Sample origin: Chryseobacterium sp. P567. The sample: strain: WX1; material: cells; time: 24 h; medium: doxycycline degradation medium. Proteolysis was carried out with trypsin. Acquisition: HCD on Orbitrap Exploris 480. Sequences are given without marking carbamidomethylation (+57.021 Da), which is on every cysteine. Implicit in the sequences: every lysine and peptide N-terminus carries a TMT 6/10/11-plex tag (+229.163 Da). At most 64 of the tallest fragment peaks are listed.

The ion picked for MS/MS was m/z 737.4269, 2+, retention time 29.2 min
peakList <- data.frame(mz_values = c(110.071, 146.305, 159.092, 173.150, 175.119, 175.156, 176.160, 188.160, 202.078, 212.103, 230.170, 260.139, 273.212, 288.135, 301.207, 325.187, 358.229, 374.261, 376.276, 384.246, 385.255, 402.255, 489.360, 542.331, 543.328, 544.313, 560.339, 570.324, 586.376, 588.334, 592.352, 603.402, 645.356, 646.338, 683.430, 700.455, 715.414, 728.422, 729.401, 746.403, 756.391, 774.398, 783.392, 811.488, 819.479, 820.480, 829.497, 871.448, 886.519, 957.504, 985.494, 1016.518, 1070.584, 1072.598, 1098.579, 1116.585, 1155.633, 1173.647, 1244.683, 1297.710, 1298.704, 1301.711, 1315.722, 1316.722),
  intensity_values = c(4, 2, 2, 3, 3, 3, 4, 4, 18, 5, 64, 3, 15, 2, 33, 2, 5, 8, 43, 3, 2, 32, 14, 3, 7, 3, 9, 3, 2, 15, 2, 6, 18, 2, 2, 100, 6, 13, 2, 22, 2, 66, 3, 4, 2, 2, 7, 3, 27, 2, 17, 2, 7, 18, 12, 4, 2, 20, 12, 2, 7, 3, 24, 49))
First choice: ATWGEPNIK - 99%
Modifications: only the fixed ones | Formula: C62[13C]8H110N14[15N]2O18 | Calculated monoisotopic mass: 1472.8393 Da | Intensity explained: 77% | Measured neutral mass: 1472.839 Da | Stretches of unproven order: none
Assignments: 376.276 y1; 489.360 y2; 603.402 y3; 700.455 y4; 829.497 y5; 886.519 y6; 1072.598 y7; 1173.647 y8; 301.207 b1; 402.255 b2; 588.334 b3; 645.356 b4; 774.398 b5; 871.448 b6; 985.494 b7; 1098.579 b8; 586.376 y3-NH3; 683.430 y4-NH3; 811.488 y5-H2O; 1155.633 y8-H2O; 384.246 b2-H2O; 570.324 b3-H2O; 756.391 b5-H2O; 273.212 a1; 374.261 a2; 560.339 a3; 746.403 a5; 957.504 a7; 1070.584 a8; 728.422 p-H2O 2+; 212.103 internal PN; 260.139 internal TW-CO; 288.135 internal TW; 325.187 internal PNI; 159.092 W immonium; 230.170 whole tag